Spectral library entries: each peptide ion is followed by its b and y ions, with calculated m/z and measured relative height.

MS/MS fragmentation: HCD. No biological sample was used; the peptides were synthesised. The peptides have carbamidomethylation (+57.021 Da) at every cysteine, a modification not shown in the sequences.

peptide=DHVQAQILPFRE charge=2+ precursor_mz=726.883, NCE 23
148.060 22 y1
253.093 740 b2
304.162 45 y2
352.162 639 b3
451.230 25 y3
480.220 287 b4
548.283 999 y4
551.257 243 b5
600.840 25 y10^2+
653.357 196 b11^2+
661.367 406 y5
669.370 276 y11^2+
679.316 194 b6
774.451 194 y6
792.400 328 b7
902.509 209 y7
905.484 508 b8
973.547 289 y8
1002.537 7 b9
1101.605 429 y9
1149.605 14 b10
1200.674 265 y10

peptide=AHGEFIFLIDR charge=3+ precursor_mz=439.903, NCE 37
175.119 973 y1
209.103 645 b2
266.125 215 b3
290.146 303 y2
395.167 472 b4
403.230 999 y3
516.314 847 y4
542.236 641 b5
655.320 287 b6
663.382 594 y5
802.388 45 b7

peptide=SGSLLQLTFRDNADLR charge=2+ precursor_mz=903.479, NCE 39
145.061 23 b2
175.119 260 y1
232.093 151 b3
288.203 999 y2
345.177 84 b4
403.230 16 y3
458.261 55 b5
474.267 9 y4
586.320 21 b6
588.310 106 y5
610.823 10 y10^2+
674.852 7 y11^2+
699.404 11 b7
703.337 29 y6
831.452 6 y14^2+
1103.621 14 b10
1218.648 56 b11
1332.691 18 b12
1518.755 280 b14

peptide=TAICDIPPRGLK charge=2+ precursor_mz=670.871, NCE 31
147.113 69 y1
173.092 237 b2
286.176 114 b3
446.207 16 b4
528.287 136 y9^2+
561.234 167 b5
570.372 67 y5
584.829 179 y10^2+
620.348 22 y11^2+
667.425 999 y6
674.318 28 b6
780.509 290 y7
895.536 242 y8
1055.567 431 y9
1168.651 58 y10
1194.630 21 b11

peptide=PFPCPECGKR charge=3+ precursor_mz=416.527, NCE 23
175.119 13 y1
245.128 141 b2
260.637 11 y4^2+
360.235 13 y3
373.684 35 y6^2+
453.700 57 y7^2+
502.226 999 y8^2+
520.266 33 y4
575.760 112 y9^2+
649.309 5 y5
728.307 8 b6
746.361 203 y6
906.392 12 y7

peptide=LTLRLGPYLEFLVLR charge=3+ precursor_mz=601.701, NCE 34
175.119 316 y1
215.139 169 b2
242.666 6 b4^2+
250.681 21 y4^2+
288.203 238 y2
324.216 25 y5^2+
327.719 27 b6^2+
328.223 18 b3
376.245 76 b7^2+
387.271 526 y3
445.279 4 y7^2+
457.777 81 b8^2+
484.324 102 b4
500.355 589 y4
514.319 32 b9^2+
575.337 10 y9^2+
578.840 24 b10^2+
597.408 46 b5
647.424 999 y5
652.374 7 b11^2+
654.430 292 b6
738.440 42 y12^2+
751.482 17 b7
758.450 106 b13^2+
776.466 772 y6
794.982 296 y13^2+
845.506 253 y14^2+
889.551 203 y7
914.546 710 b8
1027.630 152 b9
1052.614 45 y8
1149.667 13 y9
1156.672 183 b10
1206.688 11 y10
1303.741 28 b11
1319.772 10 y11
1416.825 4 b12
1515.893 3 b13

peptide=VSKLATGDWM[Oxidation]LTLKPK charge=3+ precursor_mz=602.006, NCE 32
147.113 223 y1
187.108 162 b2
244.166 999 y2
293.700 62 y5^2+
315.203 120 b3
350.242 40 y6^2+
372.261 272 y3
423.760 119 y7^2+
428.287 251 b4
479.753 80 b9^2+
485.345 216 y4
499.324 114 b5
516.799 217 y8^2+
553.271 107 b10^2+
574.313 27 y9^2+
586.392 712 y5
600.372 52 b6
602.823 151 y10^2+
653.347 268 y11^2+
660.337 26 b12^2+
688.866 463 y12^2+
699.476 696 y6
745.408 488 y13^2+
772.420 386 b8
809.455 183 y14^2+
829.453 26 b15^2+
846.512 175 y7
852.971 205 y15^2+
958.499 180 b9
1105.535 76 b10
1204.639 58 y10

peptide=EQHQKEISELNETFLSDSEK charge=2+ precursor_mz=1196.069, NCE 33
147.113 78 y1
363.187 580 y3
395.167 733 b3
478.214 335 y4
523.226 372 b4
565.246 999 y5
651.321 194 b5
678.330 566 y6
780.363 206 b6
783.873 73 b13^2+
825.399 406 y7
893.448 523 b7
926.447 390 y8
1055.489 181 y9
1067.519 647 y18^2+
1109.522 178 b9
1123.016 218 b19^2+
1131.548 504 y19^2+
1169.532 290 y10
1222.606 199 b10
1282.616 277 y11
1411.659 87 y12
1498.691 410 y13
1611.775 176 y14
1868.912 72 y16

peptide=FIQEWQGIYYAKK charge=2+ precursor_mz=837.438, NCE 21
147.113 124 y1
261.160 168 b2
275.208 58 y2
346.245 107 y3
389.218 312 b3
509.308 170 y4
518.261 356 b4
643.332 41 y10^2+
672.372 226 y5
704.340 177 b5
707.362 999 y11^2+
763.904 225 y12^2+
832.399 163 b6
842.477 487 y7
889.420 48 b7
970.536 367 y8
1002.504 130 b8
1156.615 424 y9
1165.568 52 b9
1285.658 378 y10
1399.668 61 b11
1413.716 180 y11

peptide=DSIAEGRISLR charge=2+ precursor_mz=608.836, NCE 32
175.119 284 y1
203.066 51 b2
288.203 147 y2
316.150 67 b3
322.714 10 y5^2+
351.224 231 y6^2+
375.235 27 y3
387.187 40 b4
451.264 26 y8^2+
488.319 46 y4
507.806 26 y9^2+
551.322 999 y10^2+
701.442 15 y6
729.353 25 b7
830.484 12 y7
842.437 23 b8
901.521 21 y8
929.469 61 b9
1042.553 96 b10

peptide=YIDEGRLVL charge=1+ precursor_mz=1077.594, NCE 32
277.155 33 b2
392.182 40 b3
500.355 43 y4
557.377 347 y5
686.420 999 y6
734.347 198 b6
801.446 67 y7
847.431 86 b7
946.499 130 b8

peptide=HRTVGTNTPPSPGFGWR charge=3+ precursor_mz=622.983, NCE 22
360.185 10 y6^2+
383.701 8 b7^2+
434.225 113 b8^2+
452.227 3 y8^2+
482.752 24 b9^2+
500.754 215 y9^2+
531.278 4 b10^2+
551.277 11 y10^2+
574.794 29 b11^2+
608.299 32 y11^2+
622.310 114 y5
623.320 999 b12^2+
719.362 24 y6
725.365 3 b14^2+
766.395 11 b7
806.394 8 y7
867.443 92 b8
903.447 66 y8
1000.500 65 y9

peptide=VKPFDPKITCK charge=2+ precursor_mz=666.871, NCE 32
147.113 48 y1
228.171 134 b2
307.143 71 y2
373.715 54 y6^2+
408.191 107 y3
431.229 21 y7^2+
504.763 37 y8^2+
521.275 64 y4
553.289 999 y9^2+
587.319 38 b5
617.337 130 y10^2+
649.370 14 y5
746.423 788 y6
861.450 156 y7
925.551 7 b8
1008.518 98 y8
1105.571 648 y9

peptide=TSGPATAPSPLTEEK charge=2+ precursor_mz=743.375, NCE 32
147.113 20 y1
189.087 18 b2
246.108 15 b3
276.155 43 y2
343.161 8 b4
405.198 25 y3
414.198 44 b5
450.737 31 y8^2+
506.246 119 y4
515.246 22 b6
586.283 35 b7
619.330 9 y5
620.825 66 y12^2+
649.335 18 y13^2+
716.383 314 y6
770.368 8 b9
803.415 76 y7
900.467 999 y8
971.504 349 y9
1072.552 262 y10
1143.589 77 y11
1240.642 34 y12
1297.663 23 y13